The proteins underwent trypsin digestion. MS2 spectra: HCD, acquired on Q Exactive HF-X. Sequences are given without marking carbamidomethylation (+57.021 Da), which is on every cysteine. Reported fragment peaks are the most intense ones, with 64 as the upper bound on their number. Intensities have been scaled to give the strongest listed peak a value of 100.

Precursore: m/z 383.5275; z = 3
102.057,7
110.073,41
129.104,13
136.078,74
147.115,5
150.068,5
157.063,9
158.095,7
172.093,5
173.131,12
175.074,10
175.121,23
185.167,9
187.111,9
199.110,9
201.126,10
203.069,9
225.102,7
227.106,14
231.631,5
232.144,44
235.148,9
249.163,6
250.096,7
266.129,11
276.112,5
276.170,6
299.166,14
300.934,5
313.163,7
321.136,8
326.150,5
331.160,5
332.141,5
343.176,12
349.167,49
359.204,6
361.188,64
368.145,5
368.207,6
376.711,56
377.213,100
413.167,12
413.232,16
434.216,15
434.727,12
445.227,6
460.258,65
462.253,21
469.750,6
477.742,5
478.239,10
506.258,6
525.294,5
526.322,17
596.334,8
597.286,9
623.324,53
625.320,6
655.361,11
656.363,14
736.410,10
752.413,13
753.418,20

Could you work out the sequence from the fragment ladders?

The precursor ion (m/z 383.5275, charge 3+) has a neutral mass of 1147.561 Da.

Start at 19.018 (water plus a proton) and follow the y series from the C-terminus:
y1 175.121: +156.103 = R
y2 232.144: +57.023 = G
y3 361.188: +129.044 = E
y4 460.258: +99.070 = V
y5 623.324: +163.066 = Y
y6 736.410: +113.086 = L/I
Interval from the last y ion to the full peptide (MH+): 412.16 = an unresolved gap

Sequence with mass gaps: [412.16 Da]LYVEGR. Leu and Ile weigh the same, so both are written L.

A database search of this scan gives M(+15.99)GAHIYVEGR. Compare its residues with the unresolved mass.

M(+15.99)GAH accounts for the 412.16 gap (calc. 412.153).
The peptide's calculated mass is 1147.544 Da.

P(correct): 99%
Assignments: 102.057 is immonium E | 110.073 is immonium H | 136.078 is immonium Y | 158.095 is y1-NH3 | 172.093 is y3-H2O(2+) | 175.121 is y1 | 232.144 is y2 | 266.129 is internal-GAH | 343.176 is y3-H2O | 349.167 is b4-CH4SO | 361.188 is y3 | 413.167 is b4 | 460.258 is y4 | 462.253 is b5-CH4SO | 623.324 is y5 | 625.320 is b6-CH4SO | 736.410 is y6